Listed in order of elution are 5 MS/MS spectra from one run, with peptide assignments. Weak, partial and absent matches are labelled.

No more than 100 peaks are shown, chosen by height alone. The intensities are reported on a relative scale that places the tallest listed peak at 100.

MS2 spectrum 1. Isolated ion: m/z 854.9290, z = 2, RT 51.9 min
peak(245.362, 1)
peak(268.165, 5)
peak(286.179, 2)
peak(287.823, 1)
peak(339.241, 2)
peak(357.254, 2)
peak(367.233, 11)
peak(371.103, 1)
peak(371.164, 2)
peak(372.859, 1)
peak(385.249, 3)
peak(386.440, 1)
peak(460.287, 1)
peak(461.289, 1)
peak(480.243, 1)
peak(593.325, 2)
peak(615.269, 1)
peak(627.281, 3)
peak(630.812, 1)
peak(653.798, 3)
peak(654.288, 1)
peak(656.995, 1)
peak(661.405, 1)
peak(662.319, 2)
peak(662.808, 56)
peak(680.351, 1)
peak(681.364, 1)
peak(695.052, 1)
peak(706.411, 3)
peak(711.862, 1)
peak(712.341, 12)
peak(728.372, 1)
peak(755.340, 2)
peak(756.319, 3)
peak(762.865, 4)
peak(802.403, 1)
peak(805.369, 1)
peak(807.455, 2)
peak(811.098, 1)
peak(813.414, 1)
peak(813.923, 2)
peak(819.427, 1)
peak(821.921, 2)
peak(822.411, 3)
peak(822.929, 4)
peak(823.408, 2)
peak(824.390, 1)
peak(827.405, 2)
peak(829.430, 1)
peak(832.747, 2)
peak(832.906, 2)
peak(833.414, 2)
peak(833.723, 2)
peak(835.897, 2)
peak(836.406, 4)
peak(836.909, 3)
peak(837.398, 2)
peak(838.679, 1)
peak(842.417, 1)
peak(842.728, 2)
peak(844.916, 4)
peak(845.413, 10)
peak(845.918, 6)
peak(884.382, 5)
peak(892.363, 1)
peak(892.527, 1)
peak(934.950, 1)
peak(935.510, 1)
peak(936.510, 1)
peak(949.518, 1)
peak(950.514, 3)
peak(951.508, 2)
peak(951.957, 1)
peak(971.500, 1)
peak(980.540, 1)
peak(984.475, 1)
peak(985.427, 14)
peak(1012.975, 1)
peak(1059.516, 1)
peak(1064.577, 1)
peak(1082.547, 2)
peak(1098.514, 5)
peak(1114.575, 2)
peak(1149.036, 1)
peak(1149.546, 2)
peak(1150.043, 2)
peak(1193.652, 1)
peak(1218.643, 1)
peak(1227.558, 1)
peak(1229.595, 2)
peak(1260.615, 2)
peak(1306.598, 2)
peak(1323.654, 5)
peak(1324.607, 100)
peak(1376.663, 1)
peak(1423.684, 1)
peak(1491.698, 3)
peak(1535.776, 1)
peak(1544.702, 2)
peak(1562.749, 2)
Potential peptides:
#1 ALTVPELTQQ[Deamidated]M[Oxidation]FDAK	tentative
#2 ALTVPELTQ[Deamidated]QM[Oxidation]FDAK	tentative
Localization is not certain.
Neutral mass: 1707.843 Da
Ion assignments (first sequence): 268.165: b3-H2O | 286.179: b3 | 367.233: b4-H2O | 385.249: b4 | 480.243: y4 | 593.325: b6-H2O | 627.281: y5 | 630.812: y11-CH4SO^2+ | 653.798: y11-H2O^2+ | 654.288: y11-NH3^2+ | 662.808: y11^2+ | 706.411: b7-H2O | 712.341: y12^2+ | 756.319: y6 | 762.865: y13^2+ | 807.455: b8-H2O | 822.929: prec-CH4SO^2+ | 884.382: y7 | 935.510: b9-H2O | 936.510: b9-H2O M+1 | 985.427: y8 | 1064.577: b10-H2O | 1098.514: y9 | 1227.558: y10 | 1229.595: b11 | 1260.615: y11-CH4SO | 1306.598: y11-H2O | 1324.607: y11 | 1376.663: b12 | 1423.684: y12 | 1491.698: b13 | 1562.749: b14

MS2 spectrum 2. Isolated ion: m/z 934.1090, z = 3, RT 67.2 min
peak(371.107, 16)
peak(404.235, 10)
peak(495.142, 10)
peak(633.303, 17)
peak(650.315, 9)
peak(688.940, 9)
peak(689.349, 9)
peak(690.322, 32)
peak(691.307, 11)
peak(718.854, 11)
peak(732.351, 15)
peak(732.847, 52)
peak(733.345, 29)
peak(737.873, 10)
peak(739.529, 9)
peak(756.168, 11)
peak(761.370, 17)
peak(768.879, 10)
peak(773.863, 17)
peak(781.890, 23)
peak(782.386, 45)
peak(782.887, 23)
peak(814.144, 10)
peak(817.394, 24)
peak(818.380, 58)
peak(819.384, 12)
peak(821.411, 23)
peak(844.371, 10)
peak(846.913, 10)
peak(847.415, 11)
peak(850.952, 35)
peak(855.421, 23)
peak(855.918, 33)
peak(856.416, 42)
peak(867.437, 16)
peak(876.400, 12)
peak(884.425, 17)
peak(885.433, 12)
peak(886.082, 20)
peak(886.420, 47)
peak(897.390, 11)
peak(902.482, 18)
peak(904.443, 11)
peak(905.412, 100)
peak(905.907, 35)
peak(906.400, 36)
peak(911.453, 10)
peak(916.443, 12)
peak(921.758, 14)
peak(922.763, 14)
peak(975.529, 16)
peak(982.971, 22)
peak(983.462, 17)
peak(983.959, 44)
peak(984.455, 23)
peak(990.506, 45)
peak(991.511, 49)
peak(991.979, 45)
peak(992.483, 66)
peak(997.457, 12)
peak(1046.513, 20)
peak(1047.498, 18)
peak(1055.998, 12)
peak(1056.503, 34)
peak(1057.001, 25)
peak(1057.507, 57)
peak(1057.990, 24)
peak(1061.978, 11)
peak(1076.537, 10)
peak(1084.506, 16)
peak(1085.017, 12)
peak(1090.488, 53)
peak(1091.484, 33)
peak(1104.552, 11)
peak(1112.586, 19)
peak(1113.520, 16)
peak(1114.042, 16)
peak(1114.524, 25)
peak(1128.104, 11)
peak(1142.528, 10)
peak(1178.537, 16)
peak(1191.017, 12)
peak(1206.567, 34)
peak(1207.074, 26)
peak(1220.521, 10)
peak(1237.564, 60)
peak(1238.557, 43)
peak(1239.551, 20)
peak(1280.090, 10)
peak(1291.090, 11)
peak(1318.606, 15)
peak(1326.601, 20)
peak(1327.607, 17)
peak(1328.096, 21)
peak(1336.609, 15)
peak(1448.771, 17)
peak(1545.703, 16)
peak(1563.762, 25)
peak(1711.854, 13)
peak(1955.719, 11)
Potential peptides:
#1 SGPFGQIFRPDN[Deamidated]FVFGQSGAGNN[Deamidated]WAK	tentative
#2 SGPFGQIFRPDN[Deamidated]FVFGQSGAGN[Deamidated]NWAK	speculative
Localization is not certain.
Neutral mass: 2799.305 Da
Ion assignments (first sequence): 404.235: y3 | 633.303: y5 | 650.315: b12-H2O^2+ | 690.322: y6 | 732.847: b13^2+ | 733.345: b13^2+ M+1 | 761.370: y7 | 773.863: b14-NH3^2+ | 782.386: b14^2+ | 782.887: b14^2+ M+1 | 817.394: b8-NH3 | 818.380: y8 | 819.384: y8 M+1 | 846.913: b15-H2O^2+ | 847.415: b15-H2O^2+ M+1 | 855.918: b15^2+ | 856.416: b15^2+ M+1 | 884.425: b16^2+ | 897.390: y17-NH3^2+ | 905.412: y9 | 982.971: b18-H2O^2+ | 983.959: y18^2+ | 984.455: y18^2+ M+1 | 990.506: b9 | 991.511: b9 M+1 | 991.979: b18^2+ | 992.483: b18^2+ M+1 | 1047.498: b20-NH3^2+ | 1055.998: b20^2+ | 1057.507: y19^2+ | 1084.506: b21^2+ | 1085.017: b21^2+ M+1 | 1090.488: y11 | 1091.484: y11 M+1 | 1114.042: y20^2+ | 1206.567: y22^2+ | 1207.074: y22^2+ M+1 | 1220.521: y12-NH3 | 1237.564: y12 | 1238.557: y12 M+1 | 1239.551: y12 M+2 | 1280.090: y23^2+ | 1318.606: y13-H2O | 1336.609: y13 | 1563.762: b14

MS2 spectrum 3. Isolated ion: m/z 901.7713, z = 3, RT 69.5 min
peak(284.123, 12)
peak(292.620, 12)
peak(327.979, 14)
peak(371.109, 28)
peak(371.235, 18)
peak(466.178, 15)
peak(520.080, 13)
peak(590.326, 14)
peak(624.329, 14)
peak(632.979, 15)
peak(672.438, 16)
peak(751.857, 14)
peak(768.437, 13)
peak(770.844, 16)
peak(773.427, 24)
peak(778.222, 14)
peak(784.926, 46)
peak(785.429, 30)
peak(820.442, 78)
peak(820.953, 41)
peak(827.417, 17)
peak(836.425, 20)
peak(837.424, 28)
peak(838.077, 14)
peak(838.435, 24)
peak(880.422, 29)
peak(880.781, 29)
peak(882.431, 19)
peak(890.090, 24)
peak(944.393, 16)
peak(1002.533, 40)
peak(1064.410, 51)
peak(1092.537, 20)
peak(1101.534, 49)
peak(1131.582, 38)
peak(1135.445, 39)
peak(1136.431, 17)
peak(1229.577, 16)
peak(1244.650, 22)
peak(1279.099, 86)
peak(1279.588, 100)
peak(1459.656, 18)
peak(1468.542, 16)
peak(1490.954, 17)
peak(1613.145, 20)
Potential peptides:
#1 DATN[Deamidated]VGDEGGFAPNILENSEALELVK	fair
Neutral mass: 2702.292 Da
Ion assignments: 672.438: y6 | 784.926: y14^2+ | 785.429: y14^2+ M+1 | 820.442: y15^2+ | 1002.533: y9 | 1064.410: b11 | 1092.537: y21-H2O^2+ | 1101.534: y21^2+ | 1131.582: y10 | 1135.445: b12 | 1244.650: y11 | 1459.656: b15

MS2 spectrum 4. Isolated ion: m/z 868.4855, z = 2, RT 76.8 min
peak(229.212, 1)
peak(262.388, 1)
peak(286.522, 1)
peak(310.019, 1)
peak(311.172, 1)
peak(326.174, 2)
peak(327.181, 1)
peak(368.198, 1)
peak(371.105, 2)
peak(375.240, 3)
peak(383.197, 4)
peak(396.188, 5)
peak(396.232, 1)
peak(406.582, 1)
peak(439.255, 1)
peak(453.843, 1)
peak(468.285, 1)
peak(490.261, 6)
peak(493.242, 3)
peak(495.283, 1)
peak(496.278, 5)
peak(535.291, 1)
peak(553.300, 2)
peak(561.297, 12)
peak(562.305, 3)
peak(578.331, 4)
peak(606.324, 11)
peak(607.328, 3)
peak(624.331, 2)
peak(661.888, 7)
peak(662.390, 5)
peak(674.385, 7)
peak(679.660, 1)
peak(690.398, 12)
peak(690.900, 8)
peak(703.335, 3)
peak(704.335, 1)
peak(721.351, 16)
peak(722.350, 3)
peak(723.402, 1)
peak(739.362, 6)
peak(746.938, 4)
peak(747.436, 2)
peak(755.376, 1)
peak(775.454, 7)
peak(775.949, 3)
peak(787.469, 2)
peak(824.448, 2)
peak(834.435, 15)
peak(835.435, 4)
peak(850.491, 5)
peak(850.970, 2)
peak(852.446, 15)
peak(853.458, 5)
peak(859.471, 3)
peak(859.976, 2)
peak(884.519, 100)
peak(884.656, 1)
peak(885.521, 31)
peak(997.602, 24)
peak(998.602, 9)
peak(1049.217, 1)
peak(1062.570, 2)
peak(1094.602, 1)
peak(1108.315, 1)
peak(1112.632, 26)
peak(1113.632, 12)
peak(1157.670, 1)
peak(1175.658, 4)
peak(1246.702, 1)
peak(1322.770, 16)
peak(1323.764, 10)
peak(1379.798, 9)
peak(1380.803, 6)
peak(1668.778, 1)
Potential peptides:
#1 EGGLGPLN[Deamidated]IPLLADVTR	firm
Formula: C77H130N20O25 | Mass error: +2.8 ppm | Organism: Homo sapiens | Neutral mass: 1734.956 Da
Ion assignments: 375.240: y3 | 396.188: b5-H2O | 439.255: internal PLN[Deamidated]I | 490.261: y4 | 493.242: b6-H2O | 561.297: y5 | 562.305: y5 M+1 | 606.324: b7-H2O | 607.328: b7-H2O M+1 | 624.331: b7 | 661.888: y12^2+ | 662.390: y12^2+ M+1 | 674.385: y6 | 690.398: y13^2+ | 690.900: y13^2+ M+1 | 721.351: b8-H2O | 722.350: b8-H2O M+1 | 739.362: b8 | 746.938: y14^2+ | 747.436: y14^2+ M+1 | 775.454: y15^2+ | 775.949: y15^2+ M+1 | 787.469: y7 | 824.448: a9 | 834.435: b9-H2O | 835.435: b9-H2O M+1 | 852.446: b9 | 859.471: prec-H2O^2+ | 859.976: prec-H2O^2+ M+1 | 884.519: y8 | 885.521: y8 M+1 | 997.602: y9 | 998.602: y9 M+1 | 1062.570: b11 | 1112.632: y10 | 1113.632: y10 M+1 | 1157.670: b12-H2O | 1175.658: b12 | 1246.702: b13 | 1322.770: y12 | 1323.764: y12 M+1 | 1379.798: y13 | 1380.803: y13 M+1

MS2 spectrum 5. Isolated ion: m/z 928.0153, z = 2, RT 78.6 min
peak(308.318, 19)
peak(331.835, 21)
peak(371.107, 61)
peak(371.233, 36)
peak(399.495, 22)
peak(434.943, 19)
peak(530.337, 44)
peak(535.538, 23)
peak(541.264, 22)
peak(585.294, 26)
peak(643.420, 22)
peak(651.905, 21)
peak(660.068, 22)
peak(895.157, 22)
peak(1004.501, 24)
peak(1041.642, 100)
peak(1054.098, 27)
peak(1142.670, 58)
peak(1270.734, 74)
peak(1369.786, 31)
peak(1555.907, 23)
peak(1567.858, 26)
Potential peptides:
#1 ADVEAVQTGLDLLEILR	good
Formula: C81H139N21O28 | Mass error: +3.3 ppm | Organism: Homo sapiens | Neutral mass: 1854.016 Da
Ion assignments: 530.337: y4 | 585.294: b6 | 643.420: y5 | 1041.642: y9 | 1142.670: y10 | 1270.734: y11 | 1369.786: y12 | 1567.858: b15

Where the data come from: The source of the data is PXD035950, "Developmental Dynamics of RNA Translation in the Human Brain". Organism(s): Homo sapiens. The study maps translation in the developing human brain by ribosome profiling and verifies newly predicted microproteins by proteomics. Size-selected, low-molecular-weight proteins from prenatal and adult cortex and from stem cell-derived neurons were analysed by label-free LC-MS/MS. Sample conditions: material: cerebral cortex; time: adult. enzyme=trypsin. Instrument: LTQ Orbitrap Velos (fragmentation by CID).